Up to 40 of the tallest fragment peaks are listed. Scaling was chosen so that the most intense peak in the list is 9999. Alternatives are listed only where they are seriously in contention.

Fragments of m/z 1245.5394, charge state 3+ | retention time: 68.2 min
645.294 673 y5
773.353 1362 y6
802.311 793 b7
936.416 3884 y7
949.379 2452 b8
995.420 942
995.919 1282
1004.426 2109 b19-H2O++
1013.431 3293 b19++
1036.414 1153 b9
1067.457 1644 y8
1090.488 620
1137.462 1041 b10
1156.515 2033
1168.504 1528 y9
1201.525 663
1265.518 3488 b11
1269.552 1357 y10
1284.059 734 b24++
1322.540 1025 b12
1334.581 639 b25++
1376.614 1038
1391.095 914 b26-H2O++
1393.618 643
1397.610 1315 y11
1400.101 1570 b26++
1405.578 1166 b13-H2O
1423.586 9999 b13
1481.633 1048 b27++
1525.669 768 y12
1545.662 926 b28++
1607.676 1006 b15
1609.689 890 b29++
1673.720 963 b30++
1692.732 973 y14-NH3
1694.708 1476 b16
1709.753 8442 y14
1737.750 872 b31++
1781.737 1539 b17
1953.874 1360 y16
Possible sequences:
1. HDSYGNQFSTQGTPSSSPFPSQQTTMYQQQQQN (prob. 0.99)
Chemical formula: C157H228N46O59S
Calculated monoisotopic mass: 3733.5975 Da
Precursor error: -0.3 ppm
Explained intensity: 90%
Bond coverage: 22 of 32
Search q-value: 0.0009
Taxon: Mus musculus
Specificity: one end was not made by the enzyme

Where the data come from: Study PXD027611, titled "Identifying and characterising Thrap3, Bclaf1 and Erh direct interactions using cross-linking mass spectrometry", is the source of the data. Taxonomy: Mus musculus. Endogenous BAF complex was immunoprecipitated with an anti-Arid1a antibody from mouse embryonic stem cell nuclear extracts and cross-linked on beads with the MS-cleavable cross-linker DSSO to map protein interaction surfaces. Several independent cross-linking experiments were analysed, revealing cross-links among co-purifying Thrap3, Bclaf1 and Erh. Sample conditions: strain: mouse embryonic stem cells; material: nuclear extract; treatment: DSSO cross-linking; extract: anti-ARID1A immunoprecipitation, high-pH reversed-phase fractionated. The peptides result from digestion with trypsin. Tandem mass spectra were obtained on Orbitrap Fusion Lumos by means of CID fragmentation.